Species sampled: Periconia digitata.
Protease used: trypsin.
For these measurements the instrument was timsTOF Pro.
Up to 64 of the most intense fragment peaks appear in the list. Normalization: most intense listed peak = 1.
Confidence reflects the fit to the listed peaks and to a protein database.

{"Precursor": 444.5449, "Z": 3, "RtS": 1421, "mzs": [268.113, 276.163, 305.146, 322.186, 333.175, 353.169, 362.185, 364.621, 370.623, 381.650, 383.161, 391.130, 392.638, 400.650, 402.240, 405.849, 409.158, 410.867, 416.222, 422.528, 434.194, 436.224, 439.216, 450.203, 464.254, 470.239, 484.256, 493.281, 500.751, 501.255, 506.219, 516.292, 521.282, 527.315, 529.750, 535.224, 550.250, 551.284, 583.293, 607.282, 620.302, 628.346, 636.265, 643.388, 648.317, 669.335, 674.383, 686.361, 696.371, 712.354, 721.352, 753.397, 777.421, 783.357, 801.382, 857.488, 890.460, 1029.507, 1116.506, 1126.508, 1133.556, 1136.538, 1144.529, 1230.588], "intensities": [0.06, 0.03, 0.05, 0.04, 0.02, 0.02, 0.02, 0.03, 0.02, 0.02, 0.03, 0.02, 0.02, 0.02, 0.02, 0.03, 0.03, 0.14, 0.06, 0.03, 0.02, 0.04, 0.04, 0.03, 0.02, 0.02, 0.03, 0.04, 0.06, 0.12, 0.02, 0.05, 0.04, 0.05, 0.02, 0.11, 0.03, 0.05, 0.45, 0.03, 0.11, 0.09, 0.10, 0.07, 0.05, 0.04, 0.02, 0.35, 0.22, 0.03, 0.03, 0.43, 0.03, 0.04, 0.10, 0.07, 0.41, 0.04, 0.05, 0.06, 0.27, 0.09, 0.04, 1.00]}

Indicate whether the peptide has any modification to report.
The answer is no.

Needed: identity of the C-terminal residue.
Residue: arginine (R).

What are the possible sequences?
TPDQHGIFNFR, good

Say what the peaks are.
m/z 322.186: y2
m/z 410.867: y10^3
m/z 436.224: y3
m/z 501.255: y8-NH3^2
m/z 535.224: int. PDQHG
m/z 583.293: y4
m/z 607.282: y10-NH3^2
m/z 636.265: b6
m/z 696.371: y5
m/z 753.397: y6
m/z 890.460: y7
m/z 1116.506: y9-NH3
m/z 1133.556: y9
m/z 1230.588: y10